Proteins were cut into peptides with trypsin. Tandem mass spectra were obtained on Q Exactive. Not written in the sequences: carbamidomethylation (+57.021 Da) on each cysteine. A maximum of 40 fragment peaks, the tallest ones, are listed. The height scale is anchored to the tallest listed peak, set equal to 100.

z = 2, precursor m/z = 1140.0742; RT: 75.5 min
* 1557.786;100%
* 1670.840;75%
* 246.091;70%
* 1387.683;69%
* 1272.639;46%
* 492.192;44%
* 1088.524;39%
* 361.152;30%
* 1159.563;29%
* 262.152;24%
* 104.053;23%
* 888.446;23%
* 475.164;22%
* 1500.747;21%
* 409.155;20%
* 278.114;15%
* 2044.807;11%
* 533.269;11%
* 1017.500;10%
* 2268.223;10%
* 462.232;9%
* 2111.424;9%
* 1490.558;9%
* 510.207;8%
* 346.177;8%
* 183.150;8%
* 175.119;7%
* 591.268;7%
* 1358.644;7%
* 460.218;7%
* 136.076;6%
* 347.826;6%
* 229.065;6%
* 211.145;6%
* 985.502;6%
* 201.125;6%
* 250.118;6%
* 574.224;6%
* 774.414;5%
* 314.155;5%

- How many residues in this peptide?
  A total of 21 residues.

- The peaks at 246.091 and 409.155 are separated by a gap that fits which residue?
  Here the gap is 163.064, a match for tyrosine (Y) with its residue mass of 163.063.

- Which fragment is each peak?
  y1 = 175.119, y2 = 262.152, y4 = 462.232, y5 = 533.269, y7 = 774.414, y8 = 888.446, y9 = 1017.500, y10 = 1088.524, y11 = 1159.563, y12 = 1272.639, y13 = 1387.683, y14 = 1500.747, y15 = 1557.786, y16 = 1670.840, b2 = 246.091, b3 = 409.155, b4 = 510.207, b2-NH3 = 229.065, b4-H2O = 492.192, b5-H2O = 591.268, internal-TV = 201.125, internal-NY-CO = 250.118, internal-NY = 278.114, M immonium = 104.053, Y immonium = 136.076

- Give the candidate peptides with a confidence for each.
  - MNYTVIGLDIAAENLQAAESR, 0.99

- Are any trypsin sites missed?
  Missed sites: 0.